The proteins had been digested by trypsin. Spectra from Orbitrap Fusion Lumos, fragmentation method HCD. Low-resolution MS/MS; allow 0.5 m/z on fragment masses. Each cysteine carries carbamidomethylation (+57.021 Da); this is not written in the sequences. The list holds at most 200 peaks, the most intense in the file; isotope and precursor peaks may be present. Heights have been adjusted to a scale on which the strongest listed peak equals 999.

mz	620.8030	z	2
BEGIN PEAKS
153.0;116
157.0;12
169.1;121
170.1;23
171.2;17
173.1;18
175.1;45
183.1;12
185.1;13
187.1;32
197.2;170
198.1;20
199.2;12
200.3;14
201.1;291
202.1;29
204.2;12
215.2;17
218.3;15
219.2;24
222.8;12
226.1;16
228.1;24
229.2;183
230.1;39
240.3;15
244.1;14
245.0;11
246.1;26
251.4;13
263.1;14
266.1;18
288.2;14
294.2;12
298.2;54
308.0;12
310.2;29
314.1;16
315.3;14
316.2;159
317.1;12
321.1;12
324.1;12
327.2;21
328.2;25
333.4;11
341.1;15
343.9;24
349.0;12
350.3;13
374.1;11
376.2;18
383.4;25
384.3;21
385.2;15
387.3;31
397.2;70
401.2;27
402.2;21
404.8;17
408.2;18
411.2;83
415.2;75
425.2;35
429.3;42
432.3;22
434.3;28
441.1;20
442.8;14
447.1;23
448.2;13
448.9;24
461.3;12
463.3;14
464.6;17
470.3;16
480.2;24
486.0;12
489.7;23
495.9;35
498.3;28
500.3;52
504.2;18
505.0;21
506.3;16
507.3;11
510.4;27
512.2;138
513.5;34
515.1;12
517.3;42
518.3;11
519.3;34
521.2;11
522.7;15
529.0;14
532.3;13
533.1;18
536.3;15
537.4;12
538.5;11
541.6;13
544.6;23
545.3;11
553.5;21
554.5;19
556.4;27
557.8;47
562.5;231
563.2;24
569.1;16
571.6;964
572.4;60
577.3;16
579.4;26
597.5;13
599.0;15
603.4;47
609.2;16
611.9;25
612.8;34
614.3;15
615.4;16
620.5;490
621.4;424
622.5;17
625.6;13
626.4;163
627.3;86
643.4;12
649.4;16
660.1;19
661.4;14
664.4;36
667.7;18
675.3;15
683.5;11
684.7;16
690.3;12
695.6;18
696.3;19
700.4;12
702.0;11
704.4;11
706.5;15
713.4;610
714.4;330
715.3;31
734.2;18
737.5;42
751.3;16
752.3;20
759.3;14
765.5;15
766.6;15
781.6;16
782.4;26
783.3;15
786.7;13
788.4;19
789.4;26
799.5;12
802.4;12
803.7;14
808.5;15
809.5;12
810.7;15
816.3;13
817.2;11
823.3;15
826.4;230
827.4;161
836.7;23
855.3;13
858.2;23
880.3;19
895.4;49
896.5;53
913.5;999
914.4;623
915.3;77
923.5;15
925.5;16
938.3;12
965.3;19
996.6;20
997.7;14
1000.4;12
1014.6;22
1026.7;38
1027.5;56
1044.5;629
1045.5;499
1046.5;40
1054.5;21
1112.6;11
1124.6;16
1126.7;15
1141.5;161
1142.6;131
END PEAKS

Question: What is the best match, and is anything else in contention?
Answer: {"VPMSISNSYSR": 0.99}

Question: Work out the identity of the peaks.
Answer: 913.5 y(8) | 571.6 y(10)²⁺ | 1044.5 y(9) | 914.4 y(8) M+1 | 713.4 y(6) | 1045.5 y(9) M+1 | 714.4 y(6) M+1 | 562.5 y(10)-H2O²⁺ | 826.4 y(7) | 197.2 b(2) | 626.4 y(5) | 1141.5 y(10) | 512.2 y(4) | 1142.6 y(10) M+1 | 169.1 a(2) | 627.3 y(5) M+1 | 415.2 b(4) | 397.2 b(4)-H2O | 1027.5 y(9)-NH3 | 896.5 y(8)-NH3 | 500.3 a(5) | 895.4 y(8)-H2O | 175.1 y(1) | 425.2 y(3) | 387.3 a(4) | 310.2 b(3)-H2O | 328.2 b(3)